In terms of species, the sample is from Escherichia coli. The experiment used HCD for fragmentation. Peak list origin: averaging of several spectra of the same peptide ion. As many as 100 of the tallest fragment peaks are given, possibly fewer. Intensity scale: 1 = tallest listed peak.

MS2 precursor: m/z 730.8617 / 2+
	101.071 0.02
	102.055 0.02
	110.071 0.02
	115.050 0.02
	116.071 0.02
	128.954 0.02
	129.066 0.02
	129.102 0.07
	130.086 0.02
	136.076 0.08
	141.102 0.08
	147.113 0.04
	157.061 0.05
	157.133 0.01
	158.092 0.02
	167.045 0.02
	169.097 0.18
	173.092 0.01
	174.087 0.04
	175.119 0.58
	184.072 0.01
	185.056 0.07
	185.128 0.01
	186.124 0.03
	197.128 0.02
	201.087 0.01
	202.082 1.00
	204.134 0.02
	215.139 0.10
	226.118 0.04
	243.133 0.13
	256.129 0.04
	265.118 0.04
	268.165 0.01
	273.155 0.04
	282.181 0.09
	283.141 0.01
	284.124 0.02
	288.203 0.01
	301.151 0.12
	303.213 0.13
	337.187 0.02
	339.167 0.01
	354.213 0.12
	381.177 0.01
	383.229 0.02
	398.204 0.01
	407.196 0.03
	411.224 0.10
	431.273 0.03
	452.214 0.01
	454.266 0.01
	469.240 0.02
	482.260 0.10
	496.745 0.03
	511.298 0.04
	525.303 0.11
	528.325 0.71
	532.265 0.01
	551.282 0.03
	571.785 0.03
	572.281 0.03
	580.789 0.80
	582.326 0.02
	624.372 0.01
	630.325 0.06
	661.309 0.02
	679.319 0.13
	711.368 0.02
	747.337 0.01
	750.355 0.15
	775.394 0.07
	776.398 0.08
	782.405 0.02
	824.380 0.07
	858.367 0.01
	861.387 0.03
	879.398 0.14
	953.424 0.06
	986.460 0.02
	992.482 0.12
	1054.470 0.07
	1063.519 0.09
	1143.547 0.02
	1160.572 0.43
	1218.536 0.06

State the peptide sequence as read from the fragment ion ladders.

The precursor ion at m/z 730.8617 carries charge 2+, so its neutral mass is 1459.709 Da.

y fragments, read from the C-terminus, starting with one water and one proton (19.018):
y1 175.119: +156.101 = R
y2 303.213: +128.094 = K
y3 431.273: +128.060 = Q
y4 528.325: +97.052 = P
y5 679.319: +150.994 = C(+47.98)
y6 750.355: +71.036 = A
y7 879.398: +129.043 = E
y8 992.482: +113.084 = L/I
y9 1063.519: +71.037 = A
y10 1160.572: +97.053 = P
The gap from the last y ion to the whole peptide (MH+) is 300.14, which corresponds to residues left unassigned

b series, reading in from the N-terminus, initial value a proton (1.007):
b2 202.082: +201.075 = a gap consistent with N + S
b3 301.151: +99.069 = V
b4 398.204: +97.053 = P
b5 469.240: +71.036 = A
b6 582.326: +113.086 = L/I
b7 711.368: +129.042 = E
b8 782.405: +71.037 = A

Sequence with mass gaps: <201.075>VPALEAC[Trioxidation]PQKR. Any L could be I.

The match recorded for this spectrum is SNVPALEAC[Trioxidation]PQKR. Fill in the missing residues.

201.075: SN, 201.075 by calculation
The peptide's calculated mass is 1459.709 Da.

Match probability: 99%
Interpreted peaks: [(175.12, "y1"), (303.21, "y2"), (431.27, "y3"), (528.33, "y4"), (679.32, "y5"), (750.36, "y6"), (879.40, "y7"), (992.48, "y8"), (496.75, "y8^2+"), (1063.52, "y9"), (532.27, "y9^2+"), (1160.57, "y10"), (580.79, "y10^2+"), (630.33, "y11^2+"), (202.08, "b2"), (301.15, "b3"), (398.20, "b4"), (469.24, "b5"), (582.33, "b6"), (711.37, "b7"), (782.41, "b8"), (158.09, "y1-NH3"), (511.30, "y4-NH3"), (861.39, "y7-H2O"), (1143.55, "y10-NH3"), (571.79, "y10-H2O^2+"), (572.28, "y10-NH3^2+"), (184.07, "b2-H2O"), (185.06, "b2-NH3"), (283.14, "b3-H2O"), (284.12, "b3-NH3"), (381.18, "b4-NH3"), (452.21, "b5-NH3"), (174.09, "a2"), (273.16, "a3"), (141.10, "internal PA-CO"), (157.13, "internal AL-CO"), (169.10, "internal PA"), (173.09, "internal EA-CO"), (185.13, "internal AL"), (197.13, "internal VP"), (201.09, "internal EA"), (215.14, "internal LE-CO"), (226.12, "internal PQ"), (243.13, "internal LE"), (268.17, "internal VPA"), (282.18, "internal PAL"), (354.21, "internal PQK"), (411.22, "internal PALE"), (482.26, "internal PALEA"), (101.07, "Q immonium"), (102.06, "E immonium")]